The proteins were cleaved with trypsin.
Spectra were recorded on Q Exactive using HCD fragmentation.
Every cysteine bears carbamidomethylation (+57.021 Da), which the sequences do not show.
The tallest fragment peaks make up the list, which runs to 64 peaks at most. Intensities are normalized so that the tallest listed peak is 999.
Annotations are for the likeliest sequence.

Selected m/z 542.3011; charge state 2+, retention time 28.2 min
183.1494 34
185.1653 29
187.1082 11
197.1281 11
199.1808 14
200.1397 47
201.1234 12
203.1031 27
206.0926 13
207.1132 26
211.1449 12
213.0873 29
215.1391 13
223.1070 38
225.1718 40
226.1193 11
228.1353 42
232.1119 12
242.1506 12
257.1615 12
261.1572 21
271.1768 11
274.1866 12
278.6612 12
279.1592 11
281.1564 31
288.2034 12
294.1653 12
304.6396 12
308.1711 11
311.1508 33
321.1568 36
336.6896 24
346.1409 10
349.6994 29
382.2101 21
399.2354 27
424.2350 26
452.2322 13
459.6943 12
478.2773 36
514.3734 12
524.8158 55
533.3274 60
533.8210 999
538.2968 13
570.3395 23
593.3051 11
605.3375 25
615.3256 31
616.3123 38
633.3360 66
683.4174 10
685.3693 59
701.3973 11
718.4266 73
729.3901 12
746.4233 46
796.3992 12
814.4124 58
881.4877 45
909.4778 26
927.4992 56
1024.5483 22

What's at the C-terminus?
Arginine [R].

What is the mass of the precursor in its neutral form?
1082.588 Da = 2 × (m/z − 1.00728).

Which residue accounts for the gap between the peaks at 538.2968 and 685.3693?
Spacing 147.0725 -> phenylalanine (F), residue mass 147.0684.

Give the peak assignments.
538.2968: y_4, 685.3693: y_5 +F, 814.4124: y_6 +E, 927.4992: y_7 +L, 399.2354: b_3 +RLE, 633.3360: b_5 +FS, 746.4233: b_6 +I, 909.4778: b_7 +Y, 321.1568: y_2-17, 796.3992: y_6-18, 382.2101: b_3-17, 615.3256: b_5-18, 616.3123: b_5-17, 308.1711: b_5-18(2+), 729.3901: b_6-17, 605.3375: a_5, 718.4266: a_6, 881.4877: a_7

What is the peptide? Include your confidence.
RLEFSIYR
Confidence: 0.99

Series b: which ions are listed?
b3, b5, b6 and b7.

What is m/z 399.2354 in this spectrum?
At m/z 399.2354 the ion is b_3, which denotes the first 3 residues (RLE), charge 1+.

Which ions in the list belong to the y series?
y4, y5, y6 and y7.

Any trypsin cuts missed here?
1, C-terminal to R1.